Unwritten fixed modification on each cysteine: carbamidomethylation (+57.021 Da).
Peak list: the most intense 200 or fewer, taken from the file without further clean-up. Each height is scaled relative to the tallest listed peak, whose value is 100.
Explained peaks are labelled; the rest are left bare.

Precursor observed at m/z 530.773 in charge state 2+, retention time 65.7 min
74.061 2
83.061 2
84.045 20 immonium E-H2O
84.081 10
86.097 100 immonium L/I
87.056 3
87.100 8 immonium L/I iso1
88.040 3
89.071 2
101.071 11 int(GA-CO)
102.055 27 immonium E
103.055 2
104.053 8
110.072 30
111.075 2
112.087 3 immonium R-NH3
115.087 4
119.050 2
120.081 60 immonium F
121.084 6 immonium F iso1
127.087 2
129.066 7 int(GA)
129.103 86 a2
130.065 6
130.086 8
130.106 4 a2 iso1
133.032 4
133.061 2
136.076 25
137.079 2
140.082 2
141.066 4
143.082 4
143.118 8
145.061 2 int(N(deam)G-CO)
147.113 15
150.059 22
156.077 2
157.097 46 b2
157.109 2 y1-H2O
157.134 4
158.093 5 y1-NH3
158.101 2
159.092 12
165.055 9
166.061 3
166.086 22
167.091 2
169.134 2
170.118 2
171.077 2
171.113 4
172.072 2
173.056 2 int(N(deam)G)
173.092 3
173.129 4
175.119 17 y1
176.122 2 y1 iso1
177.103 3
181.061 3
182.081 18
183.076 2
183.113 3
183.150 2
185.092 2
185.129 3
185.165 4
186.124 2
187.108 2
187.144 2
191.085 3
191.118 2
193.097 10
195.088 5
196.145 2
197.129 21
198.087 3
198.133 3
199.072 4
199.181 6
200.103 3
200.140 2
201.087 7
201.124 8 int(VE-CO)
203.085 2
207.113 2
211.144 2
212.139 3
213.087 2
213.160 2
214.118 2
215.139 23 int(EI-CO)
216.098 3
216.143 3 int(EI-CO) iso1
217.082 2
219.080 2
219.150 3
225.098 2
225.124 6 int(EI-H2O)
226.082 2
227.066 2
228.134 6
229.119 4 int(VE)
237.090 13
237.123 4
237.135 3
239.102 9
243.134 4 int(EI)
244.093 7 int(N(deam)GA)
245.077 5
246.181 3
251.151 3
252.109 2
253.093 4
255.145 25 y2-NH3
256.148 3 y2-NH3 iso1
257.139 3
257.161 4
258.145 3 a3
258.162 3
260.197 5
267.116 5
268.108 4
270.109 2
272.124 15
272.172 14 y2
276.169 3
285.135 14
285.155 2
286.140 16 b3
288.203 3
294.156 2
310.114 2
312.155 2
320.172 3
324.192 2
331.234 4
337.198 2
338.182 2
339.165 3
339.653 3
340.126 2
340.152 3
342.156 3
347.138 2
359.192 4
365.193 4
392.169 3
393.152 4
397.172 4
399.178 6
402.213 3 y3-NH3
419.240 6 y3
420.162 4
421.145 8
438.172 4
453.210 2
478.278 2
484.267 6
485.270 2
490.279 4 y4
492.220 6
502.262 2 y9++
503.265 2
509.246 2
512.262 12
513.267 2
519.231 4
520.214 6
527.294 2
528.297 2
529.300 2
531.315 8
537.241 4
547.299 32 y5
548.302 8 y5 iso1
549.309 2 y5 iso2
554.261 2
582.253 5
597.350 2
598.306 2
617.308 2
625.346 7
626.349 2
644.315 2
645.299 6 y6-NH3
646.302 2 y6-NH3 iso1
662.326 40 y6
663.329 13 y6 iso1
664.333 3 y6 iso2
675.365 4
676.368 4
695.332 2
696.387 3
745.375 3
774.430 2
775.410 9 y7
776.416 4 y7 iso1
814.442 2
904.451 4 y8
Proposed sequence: GVEIN(deam)GAFPR (0.99)
Mods: deamidation on N5
From protein: Aspartate--tRNA ligase (aspS, P67014)
Location: 267-276

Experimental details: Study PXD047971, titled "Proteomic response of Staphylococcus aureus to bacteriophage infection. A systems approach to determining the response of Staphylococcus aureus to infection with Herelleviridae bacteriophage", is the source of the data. The sample was taken from Staphylococcus aureus. The sample: strain: SA191REV (sequence type 239); material: cells; medium: LB. Proteolysis was carried out with trypsin. Spectra were acquired on Q Exactive HF.